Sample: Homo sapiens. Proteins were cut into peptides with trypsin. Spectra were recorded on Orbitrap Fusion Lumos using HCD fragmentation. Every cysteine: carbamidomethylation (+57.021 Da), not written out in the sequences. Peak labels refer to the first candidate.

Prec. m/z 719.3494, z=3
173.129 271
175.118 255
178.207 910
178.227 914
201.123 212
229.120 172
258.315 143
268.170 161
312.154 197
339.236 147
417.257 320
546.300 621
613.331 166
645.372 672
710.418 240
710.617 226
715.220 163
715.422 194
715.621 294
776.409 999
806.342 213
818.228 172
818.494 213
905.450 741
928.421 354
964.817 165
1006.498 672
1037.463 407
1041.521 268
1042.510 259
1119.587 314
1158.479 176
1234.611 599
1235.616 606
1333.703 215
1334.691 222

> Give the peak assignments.
175.12 y1 +R, 417.26 y2 +K(+114.04), 546.30 y3 +E, 645.37 y4 +V, 776.41 y5 +M, 905.45 y6 +E, 1006.50 y7 +T, 1119.59 y8 +L, 1234.61 y9 +D, 1037.46 b9, 806.34 b7-NH3, 201.12 internal DL-CO, 229.12 internal DL, 1235.62 y9 13C

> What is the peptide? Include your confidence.
1) LGFDENFVDLTEMVEK(+114.04)R (99%)

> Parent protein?
DNA polymerase iota (POLI, Q9UNA4), residues 148 to 164.